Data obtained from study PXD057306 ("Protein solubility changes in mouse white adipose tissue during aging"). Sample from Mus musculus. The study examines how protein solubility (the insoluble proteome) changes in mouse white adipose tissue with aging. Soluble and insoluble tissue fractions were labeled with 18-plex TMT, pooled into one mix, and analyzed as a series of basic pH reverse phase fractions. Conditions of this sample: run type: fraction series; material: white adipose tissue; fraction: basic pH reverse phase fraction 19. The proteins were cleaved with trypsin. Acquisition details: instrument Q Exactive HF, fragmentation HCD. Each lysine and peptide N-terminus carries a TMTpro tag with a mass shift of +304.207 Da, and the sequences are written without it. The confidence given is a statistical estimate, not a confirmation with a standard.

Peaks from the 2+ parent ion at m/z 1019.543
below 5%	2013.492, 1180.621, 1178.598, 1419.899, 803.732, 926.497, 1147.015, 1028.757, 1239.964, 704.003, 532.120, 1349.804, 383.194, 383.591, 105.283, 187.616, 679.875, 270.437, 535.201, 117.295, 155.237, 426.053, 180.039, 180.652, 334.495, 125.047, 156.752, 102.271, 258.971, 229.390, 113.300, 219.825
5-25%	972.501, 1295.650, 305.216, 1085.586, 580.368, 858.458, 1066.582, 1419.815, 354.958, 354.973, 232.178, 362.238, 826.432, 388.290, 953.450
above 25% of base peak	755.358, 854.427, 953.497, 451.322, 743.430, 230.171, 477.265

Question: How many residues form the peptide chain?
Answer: Peptide length = 12 residues.

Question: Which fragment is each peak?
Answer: 451.322 y1 +K | 580.368 y2 +E | 743.430 y3 +Y | 858.458 y4 +D | 972.501 y5 +N | 1085.586 y6 +I | 362.238 b1 +G | 477.265 b2 +D | 755.358 b4 +YD | 854.427 b5 +V | 953.497 b6 +V | 1066.582 b7 +I | 1180.621 b8 +N | 1295.650 b9 +D | 826.432 a5 | 305.216 whole tag

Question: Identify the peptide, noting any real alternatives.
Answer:
- GDYDVVINDYEK (prob. 99%)

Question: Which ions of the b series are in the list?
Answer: b1, b2, b4, b5, b6, b7, b8 and b9.

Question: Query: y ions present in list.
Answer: y1, y2, y3, y4, y5 and y6.

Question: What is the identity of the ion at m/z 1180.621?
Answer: m/z 1180.621 = b8; the first 8 residues (GDYDVVIN), charge 1+.